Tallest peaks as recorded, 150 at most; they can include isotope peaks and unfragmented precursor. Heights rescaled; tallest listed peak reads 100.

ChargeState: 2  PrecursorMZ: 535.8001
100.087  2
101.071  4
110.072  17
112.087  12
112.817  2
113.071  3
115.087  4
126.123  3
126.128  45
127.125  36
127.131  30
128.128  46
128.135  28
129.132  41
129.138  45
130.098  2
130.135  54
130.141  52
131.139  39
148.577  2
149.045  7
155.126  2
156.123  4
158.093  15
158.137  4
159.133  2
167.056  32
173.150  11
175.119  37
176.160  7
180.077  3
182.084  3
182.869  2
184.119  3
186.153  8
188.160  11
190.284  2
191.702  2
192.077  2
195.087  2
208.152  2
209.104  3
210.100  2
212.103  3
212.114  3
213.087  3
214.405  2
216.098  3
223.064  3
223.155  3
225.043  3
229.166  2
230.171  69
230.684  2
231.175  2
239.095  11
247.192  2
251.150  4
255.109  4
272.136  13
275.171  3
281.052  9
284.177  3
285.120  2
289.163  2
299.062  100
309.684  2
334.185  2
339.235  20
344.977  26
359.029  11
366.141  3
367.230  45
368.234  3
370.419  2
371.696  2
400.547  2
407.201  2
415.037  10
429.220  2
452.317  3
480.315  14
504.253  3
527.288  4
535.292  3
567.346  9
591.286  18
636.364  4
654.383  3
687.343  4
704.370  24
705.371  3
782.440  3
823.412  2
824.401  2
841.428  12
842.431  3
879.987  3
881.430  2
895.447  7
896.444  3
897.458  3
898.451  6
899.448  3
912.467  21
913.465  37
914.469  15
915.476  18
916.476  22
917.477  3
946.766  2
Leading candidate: (+229.16)-HLSSQNR, probability 0.99
PTMs: a TMT 6/10/11-plex tag on the N-terminus | Precursor error: +2.3 ppm | Matched intensity: 59% | Bond coverage: 6 of 6 | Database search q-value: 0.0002 | Species: Mus musculus | Observed mass: 1069.586 Da | Order taken from the database: none
Marked peaks:
101.071	imm. Q
110.072	imm. H
112.087	imm. R-17
126.123	reporter
126.128	reporter
127.125	reporter
127.131	reporter
128.128	reporter
128.135	reporter
129.132	reporter
129.138	reporter
130.135	reporter
130.141	reporter
131.139	reporter
158.093	y1-17
175.119	y1
230.171	intact tag
231.175	intact tag isotope
272.136	y2-17
289.163	y2
339.235	a1
367.230	b1
368.234	b1 isotope
452.317	a2
480.315	b2
504.253	y4
527.288	prec-17^2
567.346	b3
591.286	y5
636.364	b4-18
654.383	b4
687.343	y6-17
704.370	y6
705.371	y6 isotope
782.440	b5

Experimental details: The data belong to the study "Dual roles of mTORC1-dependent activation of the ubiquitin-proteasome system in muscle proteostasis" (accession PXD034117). Origin (species): Mus musculus. Protease for the digest: trypsin. MS instrument: Q Exactive HF.